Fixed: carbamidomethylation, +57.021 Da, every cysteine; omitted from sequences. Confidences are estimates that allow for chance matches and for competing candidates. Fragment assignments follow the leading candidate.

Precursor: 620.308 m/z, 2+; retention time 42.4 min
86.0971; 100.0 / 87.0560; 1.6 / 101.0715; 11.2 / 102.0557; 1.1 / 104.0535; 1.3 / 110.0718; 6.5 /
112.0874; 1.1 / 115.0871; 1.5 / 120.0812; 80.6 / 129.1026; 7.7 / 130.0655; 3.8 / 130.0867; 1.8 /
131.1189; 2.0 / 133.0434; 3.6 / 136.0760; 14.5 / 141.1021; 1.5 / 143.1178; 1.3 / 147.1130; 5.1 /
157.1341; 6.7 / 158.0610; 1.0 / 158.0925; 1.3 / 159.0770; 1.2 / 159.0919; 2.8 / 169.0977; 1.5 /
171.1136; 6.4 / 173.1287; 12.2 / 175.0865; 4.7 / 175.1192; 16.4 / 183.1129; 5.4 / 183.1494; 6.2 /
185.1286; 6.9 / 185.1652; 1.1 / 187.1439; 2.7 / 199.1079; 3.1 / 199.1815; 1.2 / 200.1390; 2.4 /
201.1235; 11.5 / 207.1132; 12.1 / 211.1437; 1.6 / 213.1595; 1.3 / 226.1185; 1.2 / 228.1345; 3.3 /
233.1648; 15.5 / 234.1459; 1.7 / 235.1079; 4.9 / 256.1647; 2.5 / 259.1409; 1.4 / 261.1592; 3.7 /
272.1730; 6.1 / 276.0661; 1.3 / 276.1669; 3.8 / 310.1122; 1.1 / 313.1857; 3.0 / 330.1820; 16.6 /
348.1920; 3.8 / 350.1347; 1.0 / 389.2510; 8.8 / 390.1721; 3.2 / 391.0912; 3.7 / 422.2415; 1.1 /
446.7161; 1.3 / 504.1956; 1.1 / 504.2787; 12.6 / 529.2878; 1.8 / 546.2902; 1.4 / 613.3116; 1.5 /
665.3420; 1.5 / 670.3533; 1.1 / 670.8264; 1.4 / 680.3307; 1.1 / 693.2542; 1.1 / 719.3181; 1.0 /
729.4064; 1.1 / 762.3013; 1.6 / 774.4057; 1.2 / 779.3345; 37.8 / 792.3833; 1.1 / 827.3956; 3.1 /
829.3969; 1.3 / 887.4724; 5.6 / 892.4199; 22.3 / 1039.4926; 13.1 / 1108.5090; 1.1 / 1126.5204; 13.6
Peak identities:
86.0971,immonium L/I
112.0874,immonium R-NH3
120.0812,immonium F
133.0434,immonium C(cam)
158.0925,y1-NH3
173.1287,a2
175.1192,y1
183.1129,b2-H2O
201.1235,b2
207.1132,internal-SF-CO
233.1648,internal-FL-CO
235.1079,internal-SF
259.1409,y2-NH3
261.1592,internal-FL
276.0661,internal-CD
276.1669,y2
330.1820,b3-H2O
348.1920,b3
389.2510,y3
390.1721,y6 2+
391.0912,internal-CDD
446.7161,y7 2+
504.2787,y4
779.3345,y6
892.4199,y7
1039.4926,y8
1108.5090,y9-H2O
1126.5204,y9
Call: ISFLCDDLTR (confident)
Monoisotopic mass: 1238.5965 Da
Share of listed intensity explained: 72%
Bonds covered: 8 of 9
Species: Mus musculus
Order taken from the database: C5-D6

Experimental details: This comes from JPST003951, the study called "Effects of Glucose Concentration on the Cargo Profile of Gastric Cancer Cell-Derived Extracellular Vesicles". Species: Mus musculus. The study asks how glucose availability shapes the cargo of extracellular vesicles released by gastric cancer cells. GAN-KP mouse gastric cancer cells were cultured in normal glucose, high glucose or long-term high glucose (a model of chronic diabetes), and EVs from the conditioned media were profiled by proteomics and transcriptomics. Sample details: strain: GAN-KP gastric cancer cells; material: extracellular vesicles from conditioned medium. The proteins were cleaved with trypsin. The instrument was Q Exactive.